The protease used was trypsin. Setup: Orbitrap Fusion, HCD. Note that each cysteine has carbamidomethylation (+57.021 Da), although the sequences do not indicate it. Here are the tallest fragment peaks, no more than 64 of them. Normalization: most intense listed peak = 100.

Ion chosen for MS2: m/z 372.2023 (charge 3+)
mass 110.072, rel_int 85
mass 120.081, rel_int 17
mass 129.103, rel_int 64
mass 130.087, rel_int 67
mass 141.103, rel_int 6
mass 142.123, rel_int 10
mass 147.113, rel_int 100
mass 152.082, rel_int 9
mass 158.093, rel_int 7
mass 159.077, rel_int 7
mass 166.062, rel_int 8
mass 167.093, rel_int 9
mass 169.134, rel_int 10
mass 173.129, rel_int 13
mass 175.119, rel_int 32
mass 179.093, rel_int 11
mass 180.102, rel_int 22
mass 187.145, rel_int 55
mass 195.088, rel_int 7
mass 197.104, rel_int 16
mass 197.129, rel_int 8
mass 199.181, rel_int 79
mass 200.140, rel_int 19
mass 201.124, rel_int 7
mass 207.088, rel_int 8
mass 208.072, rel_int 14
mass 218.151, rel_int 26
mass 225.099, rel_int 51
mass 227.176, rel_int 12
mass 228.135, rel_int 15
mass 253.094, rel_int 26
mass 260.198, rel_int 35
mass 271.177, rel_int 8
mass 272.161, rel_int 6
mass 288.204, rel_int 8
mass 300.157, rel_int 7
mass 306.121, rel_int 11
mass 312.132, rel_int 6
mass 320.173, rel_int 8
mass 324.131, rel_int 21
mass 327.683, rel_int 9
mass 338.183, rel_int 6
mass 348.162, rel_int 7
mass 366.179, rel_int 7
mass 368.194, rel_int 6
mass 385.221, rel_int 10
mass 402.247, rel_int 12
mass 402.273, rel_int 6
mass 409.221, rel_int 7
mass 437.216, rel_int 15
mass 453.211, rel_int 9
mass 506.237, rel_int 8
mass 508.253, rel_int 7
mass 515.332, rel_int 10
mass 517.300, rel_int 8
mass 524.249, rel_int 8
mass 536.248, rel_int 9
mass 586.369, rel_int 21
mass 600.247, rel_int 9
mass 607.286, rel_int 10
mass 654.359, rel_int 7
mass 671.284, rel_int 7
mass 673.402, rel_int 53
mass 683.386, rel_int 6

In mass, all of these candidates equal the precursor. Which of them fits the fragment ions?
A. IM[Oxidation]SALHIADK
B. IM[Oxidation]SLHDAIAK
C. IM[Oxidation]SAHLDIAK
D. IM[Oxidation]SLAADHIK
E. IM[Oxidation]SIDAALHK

B
Matched b and y ions: 3 for A, 7 for B, 3 for C, 5 for D and 4 for E.

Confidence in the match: very strong, 99%
Fragment assignments: 147.113 y1; 218.151 y2; 402.273 y4; 517.300 y5; 654.359 y6; 327.683 y6++; 348.162 b3; 129.103 y1-H2O; 130.087 y1-NH3; 200.140 y2-H2O; 201.124 y2-NH3; 197.129 b2-CH4SO; 300.157 DAI internal; 320.173 SLH-H2O internal; 324.131 HDA internal; 338.183 SLH internal; 366.179 LHD internal; 437.216 LHDA internal; 453.211 SLHD internal; 110.072 imm(H)
Likely also present: TISHSALNIR (3+), giving 175.119 y1; 288.204 y2; 402.247 y3; 515.332 y4; 586.369 y5; 673.402 y6